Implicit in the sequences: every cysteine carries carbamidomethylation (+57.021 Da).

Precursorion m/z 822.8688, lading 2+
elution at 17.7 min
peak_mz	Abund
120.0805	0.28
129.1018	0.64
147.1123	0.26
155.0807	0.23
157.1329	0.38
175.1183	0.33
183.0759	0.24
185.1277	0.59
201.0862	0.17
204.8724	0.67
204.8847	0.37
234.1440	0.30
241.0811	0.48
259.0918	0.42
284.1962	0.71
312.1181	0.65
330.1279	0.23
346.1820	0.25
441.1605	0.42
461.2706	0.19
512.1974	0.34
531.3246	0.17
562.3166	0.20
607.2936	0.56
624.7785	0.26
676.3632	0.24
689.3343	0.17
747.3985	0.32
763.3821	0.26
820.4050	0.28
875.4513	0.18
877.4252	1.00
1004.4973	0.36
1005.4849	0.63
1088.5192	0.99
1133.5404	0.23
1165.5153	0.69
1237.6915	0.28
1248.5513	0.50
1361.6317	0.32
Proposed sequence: Q(-17.03)AEEAEEQANTNLSK, 0.70
Measured neutral mass: 1643.723 Da
Ion assignments:
| m/z | ion |
|---|---|
| 312.1181 | b3 |
| 129.1018 | y1-H2O |
| 441.1605 | b4 |
| 1004.4973 | y9 |
| 512.1974 | b5 |
| 747.3985 | y7 |
| 234.1440 | y2 |
| 147.1123 | y1 |
| 183.0759 | b2 |
| 676.3632 | y6 |
| 330.1279 | int AEE |
| 155.0807 | a2 |
| 1133.5404 | y10 |
| 562.3166 | y5 |
| 461.2706 | y4 |
| 875.4513 | y8 |

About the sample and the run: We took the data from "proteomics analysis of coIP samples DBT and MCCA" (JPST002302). Sampled organism(s): Mus musculus. The digest was prepared with trypsin. The mass spectrometer used was Q Exactive, with HCD as the fragmentation method.